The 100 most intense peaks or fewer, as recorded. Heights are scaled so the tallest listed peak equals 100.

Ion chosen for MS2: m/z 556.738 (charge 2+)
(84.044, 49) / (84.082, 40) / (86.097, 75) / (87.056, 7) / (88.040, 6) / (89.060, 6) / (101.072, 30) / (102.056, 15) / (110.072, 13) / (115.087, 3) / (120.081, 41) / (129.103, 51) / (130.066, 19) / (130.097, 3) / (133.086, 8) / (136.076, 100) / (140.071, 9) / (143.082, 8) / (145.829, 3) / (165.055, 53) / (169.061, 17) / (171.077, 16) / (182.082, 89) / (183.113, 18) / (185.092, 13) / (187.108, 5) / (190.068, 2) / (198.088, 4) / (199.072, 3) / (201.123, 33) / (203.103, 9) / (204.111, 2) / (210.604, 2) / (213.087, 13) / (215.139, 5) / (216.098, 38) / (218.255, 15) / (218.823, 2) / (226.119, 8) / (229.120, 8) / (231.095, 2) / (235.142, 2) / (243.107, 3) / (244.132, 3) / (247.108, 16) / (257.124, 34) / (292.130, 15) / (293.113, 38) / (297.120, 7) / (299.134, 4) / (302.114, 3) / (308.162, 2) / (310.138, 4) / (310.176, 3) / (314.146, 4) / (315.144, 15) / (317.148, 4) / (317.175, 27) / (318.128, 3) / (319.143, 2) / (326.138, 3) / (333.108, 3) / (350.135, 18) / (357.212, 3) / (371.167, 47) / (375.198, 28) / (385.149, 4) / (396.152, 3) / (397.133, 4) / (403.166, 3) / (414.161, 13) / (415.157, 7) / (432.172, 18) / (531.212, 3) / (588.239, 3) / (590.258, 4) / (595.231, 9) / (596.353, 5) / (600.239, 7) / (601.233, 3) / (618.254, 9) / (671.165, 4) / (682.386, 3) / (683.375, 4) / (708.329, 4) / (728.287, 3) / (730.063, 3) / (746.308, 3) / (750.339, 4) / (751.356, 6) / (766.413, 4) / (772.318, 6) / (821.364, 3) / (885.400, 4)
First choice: NTTDWQGQY - 0.99
Formula: C48H65N13O18
Theoretical neutral mass: 1111.4571 Da
Share of listed intensity explained: 37%
From protein: Phosphofurin acidic cluster sorting protein 1 (PACS1, Q6VY07)
Protein positions: 570-578
Measured neutral mass: 1111.461 Da
Residues the ladder does not order: N1-T2
Labelled peaks:
* 84.04 = immonium Q-NH3
* 87.06 = a1
* 88.04 = immonium D
* 101.07 = immonium Q
* 136.08 = immonium Y
* 182.08 = y1
* 198.09 = b2-H2O
* 199.07 = b2-NH3
* 216.10 = b2
* 292.13 = y2-H2O
* 293.11 = y2-NH3
* 299.13 = b3-H2O
* 310.14 = y2
* 314.15 = internal QGQ
* 317.15 = b3
* 318.13 = internal TTD
* 350.14 = y3-NH3
* 414.16 = b4-H2O
* 432.17 = b4
* 590.26 = a5
* 600.24 = b5-H2O
* 601.23 = b5-NH3
* 618.25 = b5
* 728.29 = b6-H2O
* 746.31 = b6

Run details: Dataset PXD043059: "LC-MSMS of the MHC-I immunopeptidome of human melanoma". This sample is of Homo sapiens origin. Sample details: extract: MHC class I immunoprecipitated peptides. Digestion enzyme: none used. The instrument in this experiment was orbitrap.